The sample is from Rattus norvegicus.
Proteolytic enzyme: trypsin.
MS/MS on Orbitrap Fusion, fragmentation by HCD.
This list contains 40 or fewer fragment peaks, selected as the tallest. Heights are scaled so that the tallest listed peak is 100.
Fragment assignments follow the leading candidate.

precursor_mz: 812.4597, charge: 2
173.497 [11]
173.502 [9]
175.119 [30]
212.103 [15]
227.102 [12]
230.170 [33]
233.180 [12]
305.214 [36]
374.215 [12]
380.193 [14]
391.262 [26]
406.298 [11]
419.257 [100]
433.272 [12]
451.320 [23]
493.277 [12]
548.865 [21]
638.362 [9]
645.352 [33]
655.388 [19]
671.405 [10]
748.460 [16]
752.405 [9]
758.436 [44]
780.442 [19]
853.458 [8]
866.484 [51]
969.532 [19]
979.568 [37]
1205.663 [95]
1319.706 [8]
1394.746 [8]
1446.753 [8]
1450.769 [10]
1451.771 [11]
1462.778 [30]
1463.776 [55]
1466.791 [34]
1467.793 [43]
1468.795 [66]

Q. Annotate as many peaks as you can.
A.
* 175.119 = y1
* 212.103 = int. PN
* 227.102 = int. PE
* 305.214 = tag ion
* 374.215 = y3
* 380.193 = int. PNPA
* 391.262 = a1
* 419.257 = b1
* 493.277 = int. PNPAI
* 638.362 = y6-NH3
* 645.352 = b3
* 655.388 = y6
* 752.405 = y7-NH3
* 758.436 = b4
* 866.484 = y8
* 969.532 = b6
* 979.568 = y9
* 1205.663 = y11

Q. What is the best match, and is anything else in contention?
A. (+304.21)-NPELPNPAIAQR
Estimated probability: 99%
Other candidates: none

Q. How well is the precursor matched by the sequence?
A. The calculated value is m/z 812.4605, and the resulting error is -1.0 ppm.